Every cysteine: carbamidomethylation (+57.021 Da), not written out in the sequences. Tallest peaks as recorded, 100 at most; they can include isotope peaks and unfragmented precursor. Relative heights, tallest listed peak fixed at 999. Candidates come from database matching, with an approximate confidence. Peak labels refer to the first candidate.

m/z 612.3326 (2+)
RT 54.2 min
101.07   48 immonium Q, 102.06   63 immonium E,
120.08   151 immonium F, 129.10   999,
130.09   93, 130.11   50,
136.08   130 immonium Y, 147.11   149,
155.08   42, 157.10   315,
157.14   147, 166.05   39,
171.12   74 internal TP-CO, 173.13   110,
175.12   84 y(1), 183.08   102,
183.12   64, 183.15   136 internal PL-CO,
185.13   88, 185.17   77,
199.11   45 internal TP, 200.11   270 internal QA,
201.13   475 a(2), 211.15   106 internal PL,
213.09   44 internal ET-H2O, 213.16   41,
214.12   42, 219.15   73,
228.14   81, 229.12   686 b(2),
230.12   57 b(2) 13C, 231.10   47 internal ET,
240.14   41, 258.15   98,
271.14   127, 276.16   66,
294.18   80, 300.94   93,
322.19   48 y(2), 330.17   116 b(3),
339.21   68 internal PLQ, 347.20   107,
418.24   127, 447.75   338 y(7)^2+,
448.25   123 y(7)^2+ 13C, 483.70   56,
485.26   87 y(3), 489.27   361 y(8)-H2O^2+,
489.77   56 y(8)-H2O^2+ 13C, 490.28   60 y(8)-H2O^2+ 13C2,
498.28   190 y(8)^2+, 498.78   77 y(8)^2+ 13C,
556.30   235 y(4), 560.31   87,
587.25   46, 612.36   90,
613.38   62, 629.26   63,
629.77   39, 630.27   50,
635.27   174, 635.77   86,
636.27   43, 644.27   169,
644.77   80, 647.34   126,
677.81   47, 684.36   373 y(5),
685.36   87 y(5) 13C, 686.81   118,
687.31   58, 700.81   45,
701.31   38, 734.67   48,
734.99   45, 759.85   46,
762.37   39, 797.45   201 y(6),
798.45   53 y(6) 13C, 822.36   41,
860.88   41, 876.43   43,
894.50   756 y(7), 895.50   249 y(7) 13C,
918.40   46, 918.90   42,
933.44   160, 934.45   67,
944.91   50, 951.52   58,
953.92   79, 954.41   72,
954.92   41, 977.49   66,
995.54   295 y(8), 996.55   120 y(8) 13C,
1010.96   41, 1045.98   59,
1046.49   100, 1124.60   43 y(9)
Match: VETPLQAYFR 0.99
Modified residues: none | Chemical formula: C57H86N14O16 | Calculated mass: 1222.6346 Da | Precursor mass error: +13.1 ppm | Bond coverage: 9 of 9 | Organism: Brochothrix thermosphacta | Order not shown by the fragments: none

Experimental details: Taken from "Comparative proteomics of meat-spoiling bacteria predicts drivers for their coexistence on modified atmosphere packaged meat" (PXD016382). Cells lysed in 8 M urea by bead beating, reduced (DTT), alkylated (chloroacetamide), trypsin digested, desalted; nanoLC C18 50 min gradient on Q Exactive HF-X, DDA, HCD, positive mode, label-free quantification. Experimental condition: material: bacterial cells; medium: meat simulation medium; time: exponential growth phase. The peptides come from proteins digested with trypsin. Note that the data were acquired on Q Exactive HF-X with HCD fragmentation.